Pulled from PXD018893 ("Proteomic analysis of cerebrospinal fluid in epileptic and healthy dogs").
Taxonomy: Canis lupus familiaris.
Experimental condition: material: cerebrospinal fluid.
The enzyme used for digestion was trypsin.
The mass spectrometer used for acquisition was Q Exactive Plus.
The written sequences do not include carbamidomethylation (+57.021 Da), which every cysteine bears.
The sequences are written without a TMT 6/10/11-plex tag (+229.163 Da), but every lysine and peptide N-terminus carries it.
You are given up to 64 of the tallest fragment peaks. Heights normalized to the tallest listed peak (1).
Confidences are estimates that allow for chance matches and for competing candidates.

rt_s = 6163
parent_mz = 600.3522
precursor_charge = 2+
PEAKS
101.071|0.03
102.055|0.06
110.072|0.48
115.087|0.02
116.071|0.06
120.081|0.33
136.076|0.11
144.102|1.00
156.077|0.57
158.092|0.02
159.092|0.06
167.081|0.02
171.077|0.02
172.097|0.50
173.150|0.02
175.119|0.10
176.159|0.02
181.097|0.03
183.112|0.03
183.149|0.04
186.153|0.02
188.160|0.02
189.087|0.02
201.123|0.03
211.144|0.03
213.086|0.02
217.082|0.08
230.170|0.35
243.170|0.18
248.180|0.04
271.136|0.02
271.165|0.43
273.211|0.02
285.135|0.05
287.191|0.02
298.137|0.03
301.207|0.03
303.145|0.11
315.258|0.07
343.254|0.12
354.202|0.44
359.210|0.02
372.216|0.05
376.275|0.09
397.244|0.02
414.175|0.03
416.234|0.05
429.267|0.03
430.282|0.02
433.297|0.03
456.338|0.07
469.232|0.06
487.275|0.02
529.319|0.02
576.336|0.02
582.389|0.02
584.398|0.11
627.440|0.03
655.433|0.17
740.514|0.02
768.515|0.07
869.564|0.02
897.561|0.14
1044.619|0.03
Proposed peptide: ILQALEFH
Certainty: 99%
Modified residues: only the fixed ones | Calculated mass: 1198.6913 Da | Precursor error: -1.2 ppm | Intensity explained: 41% | Bonds covered: 7 of 7 | Measured neutral mass: 1198.690 Da | Peptide ends: one end was not made by the enzyme
Fragment annotation: y1 = 156.077, immonium H = 110.072, intact tag = 230.170, immonium F = 120.081, b4 = 655.433, b6 = 897.561, b1 = 343.254, b3 = 584.398, y2 = 303.145, b2 = 456.338, b5 = 768.515, a1 = 315.258, immonium E = 102.055, y2-H2O = 285.135, a4 = 627.440, immonium Q = 101.071, y3-H2O = 414.175, a6 = 869.564